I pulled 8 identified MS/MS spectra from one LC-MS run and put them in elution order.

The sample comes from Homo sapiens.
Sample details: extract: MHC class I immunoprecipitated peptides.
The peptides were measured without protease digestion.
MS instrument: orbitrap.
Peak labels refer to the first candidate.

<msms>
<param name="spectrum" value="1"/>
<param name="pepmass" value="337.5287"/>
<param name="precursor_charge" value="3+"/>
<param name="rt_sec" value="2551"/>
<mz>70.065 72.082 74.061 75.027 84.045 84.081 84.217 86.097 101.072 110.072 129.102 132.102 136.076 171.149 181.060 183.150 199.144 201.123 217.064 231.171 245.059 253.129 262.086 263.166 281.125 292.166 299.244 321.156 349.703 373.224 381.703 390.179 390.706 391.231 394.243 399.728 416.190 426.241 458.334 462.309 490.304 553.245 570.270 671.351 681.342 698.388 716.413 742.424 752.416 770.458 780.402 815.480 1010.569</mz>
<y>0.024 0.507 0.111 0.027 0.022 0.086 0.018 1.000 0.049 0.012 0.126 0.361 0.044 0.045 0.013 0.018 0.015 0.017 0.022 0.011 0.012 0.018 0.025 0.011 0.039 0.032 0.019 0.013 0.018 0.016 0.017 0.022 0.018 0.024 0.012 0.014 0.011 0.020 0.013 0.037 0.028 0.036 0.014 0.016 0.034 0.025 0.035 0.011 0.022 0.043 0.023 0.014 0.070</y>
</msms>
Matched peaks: V immonium at 72.082, K-NH3 immonium at 84.081, L/I immonium at 86.097, y(1) at 132.102, Y immonium at 136.076, internal VV-CO at 171.149, internal VV at 199.144, y(2) at 231.171, b(2)-NH3 at 245.059, b(2) at 262.086, internal KY at 292.166, b(6)-H2O++ at 381.703, b(3) at 390.179, b(6)++ at 390.706, internal YKV at 391.231, y(4) at 458.334, internal YKVV at 490.304, b(4) at 553.245, b(5) at 681.342, b(6)-CH4SO at 716.413, a(6) at 752.416, b(6) at 780.402, b(7)-CH4SO at 815.480, precursor at 1010.569
Assignment: M[+15.9949]NKYKVVL
Estimated confidence: 98%
Precursor error: +1.2 ppm | Share of listed intensity explained: 76% | Bond coverage: 6 of 7 | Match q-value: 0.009

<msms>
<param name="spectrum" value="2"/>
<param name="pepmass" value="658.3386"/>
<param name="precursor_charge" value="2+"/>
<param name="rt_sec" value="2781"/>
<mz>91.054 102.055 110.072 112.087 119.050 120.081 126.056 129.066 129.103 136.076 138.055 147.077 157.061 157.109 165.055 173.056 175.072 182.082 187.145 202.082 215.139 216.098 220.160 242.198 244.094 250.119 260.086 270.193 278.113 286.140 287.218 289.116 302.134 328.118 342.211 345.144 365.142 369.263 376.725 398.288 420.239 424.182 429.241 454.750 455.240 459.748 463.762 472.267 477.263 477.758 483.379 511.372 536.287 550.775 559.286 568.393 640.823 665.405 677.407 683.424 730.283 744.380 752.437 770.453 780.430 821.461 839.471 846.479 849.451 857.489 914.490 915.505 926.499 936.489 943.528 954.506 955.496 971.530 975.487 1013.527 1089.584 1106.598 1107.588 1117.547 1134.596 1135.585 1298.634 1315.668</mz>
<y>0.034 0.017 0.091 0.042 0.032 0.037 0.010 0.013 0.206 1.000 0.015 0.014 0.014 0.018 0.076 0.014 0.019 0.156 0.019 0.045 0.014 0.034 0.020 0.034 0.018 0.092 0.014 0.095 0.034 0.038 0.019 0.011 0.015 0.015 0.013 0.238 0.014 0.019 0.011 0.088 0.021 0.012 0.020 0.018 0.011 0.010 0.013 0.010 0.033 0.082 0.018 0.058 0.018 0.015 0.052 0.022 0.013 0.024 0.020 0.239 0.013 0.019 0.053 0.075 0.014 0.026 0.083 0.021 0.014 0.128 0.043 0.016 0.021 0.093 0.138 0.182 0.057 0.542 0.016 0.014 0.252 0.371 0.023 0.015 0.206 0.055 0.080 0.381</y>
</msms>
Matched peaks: R-NH3 immonium at 112.087, Y immonium at 136.076, internal SS-CO at 147.077, internal SS-H2O at 157.061, internal GD at 173.056, internal SS at 175.072, y(1) at 182.082, internal SN at 202.082, a(2) at 242.198, internal NY-CO at 250.119, internal GDS at 260.086, b(2) at 270.193, internal NY at 278.113, internal LGD at 286.140, internal SSN at 289.116, b(6)++ at 342.211, y(2) at 345.144, b(7)-H2O++ at 376.725, b(3) at 398.288, b(8)-H2O++ at 420.239, b(8)++ at 429.241, b(9)-H2O++ at 477.263, b(9)-NH3++ at 477.758, a(4) at 483.379, b(4) at 511.372, b(10)-NH3++ at 559.286, b(5) at 568.393, b(6)-H2O at 665.405, b(6) at 683.424, b(7)-H2O at 752.437, b(7) at 770.453, b(8)-H2O at 839.471, b(8) at 857.489, a(9) at 943.528, b(9)-NH3 at 954.506, b(9) at 971.530, a(10) at 1106.598, b(10) at 1134.596, precursor at 1315.668
Assignment: RIKLGDSSNYY
Estimated confidence: 99%
Precursor error: +4.4 ppm | Share of listed intensity explained: 74% | Bond coverage: 9 of 10 | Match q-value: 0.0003 | Taxon: Homo sapiens

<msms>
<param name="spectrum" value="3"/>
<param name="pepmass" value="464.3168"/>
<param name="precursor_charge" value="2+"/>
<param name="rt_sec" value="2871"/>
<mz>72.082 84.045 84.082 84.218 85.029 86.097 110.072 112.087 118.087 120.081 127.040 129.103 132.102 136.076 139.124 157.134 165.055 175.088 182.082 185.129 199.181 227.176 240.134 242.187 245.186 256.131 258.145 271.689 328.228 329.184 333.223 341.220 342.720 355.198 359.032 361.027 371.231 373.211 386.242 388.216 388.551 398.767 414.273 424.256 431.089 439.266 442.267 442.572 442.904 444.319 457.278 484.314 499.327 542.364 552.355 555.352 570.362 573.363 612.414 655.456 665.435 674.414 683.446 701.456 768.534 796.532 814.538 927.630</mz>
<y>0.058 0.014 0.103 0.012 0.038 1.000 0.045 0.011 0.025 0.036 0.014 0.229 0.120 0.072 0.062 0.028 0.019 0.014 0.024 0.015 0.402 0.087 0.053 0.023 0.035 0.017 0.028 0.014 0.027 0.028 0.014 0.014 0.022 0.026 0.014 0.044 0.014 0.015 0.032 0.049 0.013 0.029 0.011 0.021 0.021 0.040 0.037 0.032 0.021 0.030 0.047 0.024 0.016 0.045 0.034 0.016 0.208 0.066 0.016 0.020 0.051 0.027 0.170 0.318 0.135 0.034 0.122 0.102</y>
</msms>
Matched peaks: E-H2O immonium at 84.045, K-NH3 immonium at 84.082, L/I immonium at 86.097, y(1) at 132.102, internal AI-CO at 157.134, internal AI at 185.129, a(2) at 199.181, b(2) at 227.176, internal KE-H2O at 240.134, internal LK at 242.187, y(2) at 245.186, internal KE at 258.145, internal EKA at 329.184, b(6)-H2O++ at 333.223, y(6)-NH3++ at 342.720, internal LKE at 371.231, internal KEK at 386.242, b(7)++ at 398.767, internal EKAI at 442.267, y(4) at 444.319, internal KEKA at 457.278, b(4) at 484.314, internal LKEK at 499.327, y(5)-H2O at 555.352, y(5) at 573.363, b(5) at 612.414, a(6) at 655.456, b(6)-H2O at 665.435, b(6) at 683.446, y(6) at 701.456, a(7) at 768.534, b(7) at 796.532, y(7) at 814.538, precursor at 927.630
Assignment: LLKEKAIL
Estimated confidence: 99%
Precursor error: +2.8 ppm | Share of listed intensity explained: 71% | Bond coverage: 7 of 7 | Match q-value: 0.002 | Taxon: Homo sapiens

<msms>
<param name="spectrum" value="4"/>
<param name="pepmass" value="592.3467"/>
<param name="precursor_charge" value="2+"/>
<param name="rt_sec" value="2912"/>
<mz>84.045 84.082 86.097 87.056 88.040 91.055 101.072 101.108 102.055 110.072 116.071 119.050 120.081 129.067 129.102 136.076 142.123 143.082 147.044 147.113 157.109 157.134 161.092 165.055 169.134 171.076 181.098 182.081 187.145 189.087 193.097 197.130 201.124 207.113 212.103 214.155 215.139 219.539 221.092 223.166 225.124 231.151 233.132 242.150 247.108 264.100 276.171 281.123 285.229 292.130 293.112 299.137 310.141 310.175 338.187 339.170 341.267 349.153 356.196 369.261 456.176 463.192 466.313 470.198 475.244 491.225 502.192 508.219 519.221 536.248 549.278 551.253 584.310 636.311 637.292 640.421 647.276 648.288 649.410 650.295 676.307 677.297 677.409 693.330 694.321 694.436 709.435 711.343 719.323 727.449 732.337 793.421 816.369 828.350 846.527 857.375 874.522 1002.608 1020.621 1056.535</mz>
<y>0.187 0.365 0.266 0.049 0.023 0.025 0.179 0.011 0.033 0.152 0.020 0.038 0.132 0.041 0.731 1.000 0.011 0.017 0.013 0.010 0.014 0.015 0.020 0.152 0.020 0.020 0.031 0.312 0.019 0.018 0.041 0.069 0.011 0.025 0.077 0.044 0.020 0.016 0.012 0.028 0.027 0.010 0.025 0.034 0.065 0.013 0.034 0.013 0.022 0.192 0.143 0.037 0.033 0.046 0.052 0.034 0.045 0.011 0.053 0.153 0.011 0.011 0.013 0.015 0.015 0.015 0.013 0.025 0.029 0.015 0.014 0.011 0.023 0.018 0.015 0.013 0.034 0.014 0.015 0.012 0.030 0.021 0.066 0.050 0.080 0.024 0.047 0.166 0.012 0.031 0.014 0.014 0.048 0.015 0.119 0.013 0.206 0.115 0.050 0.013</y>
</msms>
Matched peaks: E-H2O immonium at 84.045, K-NH3 immonium at 84.082, L/I immonium at 86.097, a(1) at 101.108, E immonium at 102.055, F immonium at 120.081, Y immonium at 136.076, y(1) at 182.081, y(2) at 310.175, b(5) at 640.421, b(6)-H2O at 709.435, b(6) at 727.449, a(7) at 846.527, b(7) at 874.522, b(8) at 1002.608
Assignment: KLREISFKY
Estimated confidence: 95%
Precursor error: +2.3 ppm | Share of listed intensity explained: 43% | Bond coverage: 4 of 8 | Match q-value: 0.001 | Taxon: Homo sapiens

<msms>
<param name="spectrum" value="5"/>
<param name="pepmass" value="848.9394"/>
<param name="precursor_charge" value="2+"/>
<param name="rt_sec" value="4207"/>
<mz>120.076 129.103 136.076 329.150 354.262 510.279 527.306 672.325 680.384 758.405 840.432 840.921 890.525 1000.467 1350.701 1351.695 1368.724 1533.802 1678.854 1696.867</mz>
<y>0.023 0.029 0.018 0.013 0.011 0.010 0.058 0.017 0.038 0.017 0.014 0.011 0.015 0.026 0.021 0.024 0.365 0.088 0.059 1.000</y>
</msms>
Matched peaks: Y immonium at 136.076, y(2) at 329.150, b(4)-NH3 at 510.279, b(4) at 527.306, b(6)-NH3 at 680.384, b(14)++ at 758.405, precursor-NH3++ at 840.432, b(8)-NH3 at 890.525, y(9) at 1000.467, b(13)-H2O at 1350.701, b(13)-NH3 at 1351.695, b(13) at 1368.724, precursor at 1696.867
Assignment: RVRDGLPLSASTDFY
Estimated confidence: 90%
Precursor error: +3.7 ppm | Share of listed intensity explained: 87% | Bond coverage: 4 of 14 | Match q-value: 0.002 | Taxon: Homo sapiens

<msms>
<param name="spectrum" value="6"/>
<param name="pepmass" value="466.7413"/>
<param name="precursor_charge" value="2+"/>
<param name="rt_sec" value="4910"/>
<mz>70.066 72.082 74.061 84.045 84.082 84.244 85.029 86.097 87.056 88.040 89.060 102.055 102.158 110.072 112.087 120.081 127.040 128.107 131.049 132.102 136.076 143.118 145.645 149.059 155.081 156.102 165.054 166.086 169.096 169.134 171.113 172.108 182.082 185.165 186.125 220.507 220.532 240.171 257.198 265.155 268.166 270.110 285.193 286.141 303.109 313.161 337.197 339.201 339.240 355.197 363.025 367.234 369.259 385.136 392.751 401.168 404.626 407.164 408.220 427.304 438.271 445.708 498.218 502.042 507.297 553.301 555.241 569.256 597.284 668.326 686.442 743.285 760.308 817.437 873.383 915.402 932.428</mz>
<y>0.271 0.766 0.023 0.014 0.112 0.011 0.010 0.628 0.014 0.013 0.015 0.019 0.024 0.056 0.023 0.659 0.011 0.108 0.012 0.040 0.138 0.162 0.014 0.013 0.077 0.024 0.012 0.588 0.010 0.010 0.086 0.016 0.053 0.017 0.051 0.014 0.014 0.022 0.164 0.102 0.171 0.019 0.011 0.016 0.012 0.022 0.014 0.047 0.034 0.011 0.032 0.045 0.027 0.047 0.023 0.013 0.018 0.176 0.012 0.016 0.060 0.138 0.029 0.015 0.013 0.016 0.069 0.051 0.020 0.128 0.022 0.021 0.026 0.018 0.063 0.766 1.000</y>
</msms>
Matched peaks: P immonium at 70.066, V immonium at 72.082, L/I immonium at 86.097, D immonium at 88.040, F immonium at 120.081, a(2) at 143.118, internal PG at 155.081, y(1) at 166.086, b(2) at 171.113, y(2) at 265.155, internal PGL at 268.166, internal DPG at 270.110, b(3) at 286.141, internal PGLV at 367.234, internal DDPG at 385.136, b(4) at 401.168, b(5) at 498.218, b(6) at 555.241, b(7) at 668.326
Assignment: AVDDPGLVF
Estimated confidence: 99%
Precursor error: +3.2 ppm | Share of listed intensity explained: 51% | Bond coverage: 7 of 8 | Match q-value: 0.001 | Taxon: Homo sapiens

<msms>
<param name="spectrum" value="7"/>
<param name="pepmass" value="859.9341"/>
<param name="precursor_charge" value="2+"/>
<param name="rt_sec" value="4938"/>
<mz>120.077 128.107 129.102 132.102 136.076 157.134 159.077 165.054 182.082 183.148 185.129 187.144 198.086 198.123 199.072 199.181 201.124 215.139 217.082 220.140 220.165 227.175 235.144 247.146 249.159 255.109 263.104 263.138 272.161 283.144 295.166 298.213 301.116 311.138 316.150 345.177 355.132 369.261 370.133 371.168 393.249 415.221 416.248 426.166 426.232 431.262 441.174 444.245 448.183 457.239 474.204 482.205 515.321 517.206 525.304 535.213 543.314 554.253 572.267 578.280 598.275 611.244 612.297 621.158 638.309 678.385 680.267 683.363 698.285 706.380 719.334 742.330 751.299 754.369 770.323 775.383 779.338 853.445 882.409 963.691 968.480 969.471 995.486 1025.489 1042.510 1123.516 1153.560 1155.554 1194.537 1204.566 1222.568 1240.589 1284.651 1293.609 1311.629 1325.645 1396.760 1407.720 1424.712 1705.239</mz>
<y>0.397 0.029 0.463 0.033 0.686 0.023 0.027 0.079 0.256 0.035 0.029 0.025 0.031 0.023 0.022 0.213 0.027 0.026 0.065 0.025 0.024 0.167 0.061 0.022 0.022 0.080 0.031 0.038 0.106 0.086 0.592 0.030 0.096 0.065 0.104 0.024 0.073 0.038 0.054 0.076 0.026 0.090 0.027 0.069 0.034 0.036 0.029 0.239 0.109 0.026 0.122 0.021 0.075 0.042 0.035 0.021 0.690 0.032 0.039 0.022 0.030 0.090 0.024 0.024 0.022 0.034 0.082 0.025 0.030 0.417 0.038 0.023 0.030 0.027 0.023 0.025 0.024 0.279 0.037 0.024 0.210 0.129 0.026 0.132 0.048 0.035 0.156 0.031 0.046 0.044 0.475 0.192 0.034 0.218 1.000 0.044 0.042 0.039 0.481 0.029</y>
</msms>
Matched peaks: Y immonium at 136.076, internal AL-CO at 157.134, internal SA at 159.077, y(1) at 182.082, internal AL at 185.129, b(2)-H2O at 198.123, internal SE-H2O at 199.072, internal LL-CO at 199.181, internal SE at 217.082, internal LL at 227.175, internal VY-CO at 235.144, internal FD at 263.104, internal VY at 263.138, internal SAL at 272.161, internal YF-CO at 283.144, y(2) at 295.166, internal ALL at 298.213, internal DGQ at 301.116, internal YF at 311.138, internal SEV at 316.150, b(3) at 345.177, internal SEVV at 415.221, a(4) at 416.248, internal YFD at 426.166, b(4)-H2O at 426.232, b(4) at 444.245, internal FDGQ at 448.183, a(5) at 515.321, b(5)-H2O at 525.304, b(5) at 543.314, a(6) at 678.385, b(6) at 706.380, b(7) at 853.445, b(8) at 968.480, y(9)-H2O at 995.486, b(9) at 1025.489, b(10) at 1153.560, b(11)-H2O at 1222.568, b(11) at 1240.589, b(12)-H2O at 1293.609, b(12) at 1311.629, b(13) at 1424.712
Assignment: KSEVVYFDGQSALLY
Estimated confidence: 99%
Precursor error: -1.5 ppm | Share of listed intensity explained: 72% | Bond coverage: 12 of 14 | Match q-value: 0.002

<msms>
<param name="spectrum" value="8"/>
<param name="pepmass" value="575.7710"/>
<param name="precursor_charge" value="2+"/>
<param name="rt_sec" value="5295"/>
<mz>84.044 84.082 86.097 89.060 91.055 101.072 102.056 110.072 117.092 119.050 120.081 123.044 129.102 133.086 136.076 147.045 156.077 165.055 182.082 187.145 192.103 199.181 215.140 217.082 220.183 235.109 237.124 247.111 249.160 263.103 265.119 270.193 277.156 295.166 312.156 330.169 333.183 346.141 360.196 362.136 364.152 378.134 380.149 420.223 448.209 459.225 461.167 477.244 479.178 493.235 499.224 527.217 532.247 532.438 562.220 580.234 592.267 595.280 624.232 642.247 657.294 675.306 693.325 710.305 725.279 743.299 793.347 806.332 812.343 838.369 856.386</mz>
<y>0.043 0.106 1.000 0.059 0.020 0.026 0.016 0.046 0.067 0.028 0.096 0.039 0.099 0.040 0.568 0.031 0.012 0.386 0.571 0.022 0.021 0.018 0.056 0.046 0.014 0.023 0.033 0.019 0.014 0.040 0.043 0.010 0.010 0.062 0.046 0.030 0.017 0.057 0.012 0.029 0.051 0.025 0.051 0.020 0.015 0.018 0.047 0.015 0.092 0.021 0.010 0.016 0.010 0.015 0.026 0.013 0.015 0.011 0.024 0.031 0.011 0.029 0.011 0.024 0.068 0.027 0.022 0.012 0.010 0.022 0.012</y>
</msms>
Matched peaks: L/I immonium at 86.097, F immonium at 120.081, Y immonium at 136.076, y(1) at 182.082, internal TL-CO at 187.145, internal TL at 215.140, internal TD at 217.082, internal DF-CO at 235.109, a(2) at 237.124, b(2)-H2O at 247.111, internal DF at 263.103, b(2) at 265.119, y(2)-H2O at 277.156, y(2) at 295.166, internal DTL-H2O at 312.156, internal DTL at 330.169, internal TDF-H2O at 346.141, b(3)-H2O at 362.136, internal TDF at 364.152, internal DFD at 378.134, b(3) at 380.149, internal TDFD at 479.178, a(4) at 499.224, b(4) at 527.217, b(5)-H2O at 624.232, b(5) at 642.247, b(6)-H2O at 725.279, b(6) at 743.299, b(7)-H2O at 838.369, b(7) at 856.386
Assignment: YTDFDTLIY
Estimated confidence: 99%
Precursor error: +3.9 ppm | Share of listed intensity explained: 68% | Bond coverage: 7 of 8 | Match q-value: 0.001 | Taxon: Homo sapiens